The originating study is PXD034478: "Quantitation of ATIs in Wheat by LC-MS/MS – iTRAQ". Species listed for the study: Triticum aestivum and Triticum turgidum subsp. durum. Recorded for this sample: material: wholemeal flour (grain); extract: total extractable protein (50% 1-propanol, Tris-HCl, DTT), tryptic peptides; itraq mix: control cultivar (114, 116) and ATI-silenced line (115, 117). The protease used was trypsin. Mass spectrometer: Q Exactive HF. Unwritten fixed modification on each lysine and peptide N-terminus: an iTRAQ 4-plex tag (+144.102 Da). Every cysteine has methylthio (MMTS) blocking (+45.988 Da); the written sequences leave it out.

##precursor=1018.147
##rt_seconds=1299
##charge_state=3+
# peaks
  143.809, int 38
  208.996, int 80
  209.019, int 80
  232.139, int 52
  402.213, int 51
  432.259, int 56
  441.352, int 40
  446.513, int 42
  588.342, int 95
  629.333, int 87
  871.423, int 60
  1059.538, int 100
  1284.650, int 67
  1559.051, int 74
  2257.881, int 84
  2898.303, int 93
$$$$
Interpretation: QEVQGGQYGSETGGSQQQGGGYHGVTVGR
Match probability: 90%
Other possibilities: none
Mods: only the fixed ones
Bonds covered: 7 of 28
Protein: Bifunctional inhibitor/plant lipid transfer protein/seed storage helical domain-containing protein (TRITD_1Bv1G177800, A0A9R0R1F8)
Residues: 134-162
Organism: Triticum turgidum
Precursor neutral mass: 3051.419 Da
Order not shown by the fragments: Q1-E2, V3-Q4, G5-Q7, Y8-Q18, G19-H23, G24-V25, T26-V27, G28-R29
Fragment annotation: y2 232.14, b2 402.21, y4 432.26, y6 588.34, b4 629.33, b7 871.42, y11 1059.54